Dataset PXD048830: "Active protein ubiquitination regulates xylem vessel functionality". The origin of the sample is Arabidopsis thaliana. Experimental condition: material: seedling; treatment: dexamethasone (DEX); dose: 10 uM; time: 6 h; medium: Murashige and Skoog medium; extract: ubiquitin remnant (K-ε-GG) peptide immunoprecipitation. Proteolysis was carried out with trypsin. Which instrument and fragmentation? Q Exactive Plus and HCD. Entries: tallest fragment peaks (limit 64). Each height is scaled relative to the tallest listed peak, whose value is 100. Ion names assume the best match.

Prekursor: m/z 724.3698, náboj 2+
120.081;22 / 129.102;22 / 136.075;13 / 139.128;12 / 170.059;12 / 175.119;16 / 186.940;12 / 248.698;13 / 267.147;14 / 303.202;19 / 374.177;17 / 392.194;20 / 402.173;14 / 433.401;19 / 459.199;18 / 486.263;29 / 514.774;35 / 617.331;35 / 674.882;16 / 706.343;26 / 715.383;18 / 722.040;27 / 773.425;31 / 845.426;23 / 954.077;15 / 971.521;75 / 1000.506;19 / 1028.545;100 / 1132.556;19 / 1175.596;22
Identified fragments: 120.081 = imm. F, 175.119 = y1, 402.173 = b5-H2O, 459.199 = b6-H2O, 486.263 = y8 2+, 514.774 = y9 2+, 617.331 = y4, 773.425 = y6, 971.521 = y8, 1028.545 = y9, 1175.596 = y10
Peptide matches: {"AGGSFGPTGVAK(gg)ER": "high, 90%"}
Elemental formula: C61H98N20O21; Monoisotopic mass: 1446.7215 Da; Cleavages seen: 6 of 13; Neutral mass: 1446.725 Da; Residues the ladder does not order: A1-S4, P7-T8, G9-V10, A11-E13